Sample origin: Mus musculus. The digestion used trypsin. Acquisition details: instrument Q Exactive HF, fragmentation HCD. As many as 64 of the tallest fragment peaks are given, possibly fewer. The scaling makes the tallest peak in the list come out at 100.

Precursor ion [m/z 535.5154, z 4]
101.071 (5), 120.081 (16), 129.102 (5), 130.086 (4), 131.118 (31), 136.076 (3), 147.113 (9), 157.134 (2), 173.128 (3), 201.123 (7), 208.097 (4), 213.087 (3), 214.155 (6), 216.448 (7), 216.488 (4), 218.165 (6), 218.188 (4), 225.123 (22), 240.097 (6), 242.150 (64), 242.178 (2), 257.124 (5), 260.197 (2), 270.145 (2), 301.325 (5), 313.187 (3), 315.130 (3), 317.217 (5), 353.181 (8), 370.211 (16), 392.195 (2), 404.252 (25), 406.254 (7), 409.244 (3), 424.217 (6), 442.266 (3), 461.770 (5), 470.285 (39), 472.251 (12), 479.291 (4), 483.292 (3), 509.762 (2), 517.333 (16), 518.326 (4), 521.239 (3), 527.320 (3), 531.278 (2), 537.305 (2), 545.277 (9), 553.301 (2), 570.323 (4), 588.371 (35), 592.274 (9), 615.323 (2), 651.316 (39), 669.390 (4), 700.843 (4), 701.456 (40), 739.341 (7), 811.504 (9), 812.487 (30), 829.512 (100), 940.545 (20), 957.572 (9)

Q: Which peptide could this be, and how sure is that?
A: SRLDSRTCVAPDVFAENMK
P(correct): 99%

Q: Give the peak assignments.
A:
120.081,Imm-F
129.102,y1-H2O+
130.086,y1-NH3+
147.113,y1+
392.195,y3+
472.251,b4+
509.762,b9++
521.239,y4+
545.277,b10++
592.274,y5+
651.316,b12++
700.843,b13++
739.341,y6+
Probable second peptide in the scan: IQQLAISGLK (2+), giving b2+ 242.150, y2+ 260.197, y3+ 317.217, b3+ 370.211, y4+ 404.252, b4+ 483.292, y5+ 517.333, y6+ 588.371, y7+ 701.456, y8+ 829.512, y9+ 957.572